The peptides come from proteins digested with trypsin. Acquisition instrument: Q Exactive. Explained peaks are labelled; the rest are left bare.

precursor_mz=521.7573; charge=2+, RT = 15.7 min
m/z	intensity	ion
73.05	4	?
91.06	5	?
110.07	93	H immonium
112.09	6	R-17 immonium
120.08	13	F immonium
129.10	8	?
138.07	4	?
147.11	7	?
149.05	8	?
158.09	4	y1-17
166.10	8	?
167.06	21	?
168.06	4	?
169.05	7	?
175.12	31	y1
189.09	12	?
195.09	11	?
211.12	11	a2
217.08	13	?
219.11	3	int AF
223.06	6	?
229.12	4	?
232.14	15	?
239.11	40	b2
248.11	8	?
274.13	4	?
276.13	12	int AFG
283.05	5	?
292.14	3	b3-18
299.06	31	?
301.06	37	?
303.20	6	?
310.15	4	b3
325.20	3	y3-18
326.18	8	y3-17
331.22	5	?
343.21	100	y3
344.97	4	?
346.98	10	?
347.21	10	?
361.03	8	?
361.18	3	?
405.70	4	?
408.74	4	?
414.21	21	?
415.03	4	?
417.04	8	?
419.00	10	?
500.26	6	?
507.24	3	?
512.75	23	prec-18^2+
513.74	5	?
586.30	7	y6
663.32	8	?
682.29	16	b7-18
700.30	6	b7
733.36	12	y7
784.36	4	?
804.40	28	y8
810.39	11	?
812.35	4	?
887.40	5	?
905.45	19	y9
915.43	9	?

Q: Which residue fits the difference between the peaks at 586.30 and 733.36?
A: The separation is 147.06, consistent with phenylalanine (F) at residue mass 147.07.

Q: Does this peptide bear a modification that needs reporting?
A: Negative.

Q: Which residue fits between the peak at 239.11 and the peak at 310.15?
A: Observed difference: 71.04. Matching residue: alanine (A). Residue mass: 71.04.

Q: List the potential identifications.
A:
1. HTAFGADPAR (0.99)

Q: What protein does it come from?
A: Phosphoesterase (FRAAL3959, Q0RIR4), residues 75 to 84.

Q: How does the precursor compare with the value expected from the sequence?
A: The computed m/z is 521.7569; the error is therefore +0.8 ppm.

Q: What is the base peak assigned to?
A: Identity of m/z 343.21: y3 - the last 3 residues (PAR), charge 1+.

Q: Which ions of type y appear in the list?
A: y1, y3, y6, y7, y8 and y9.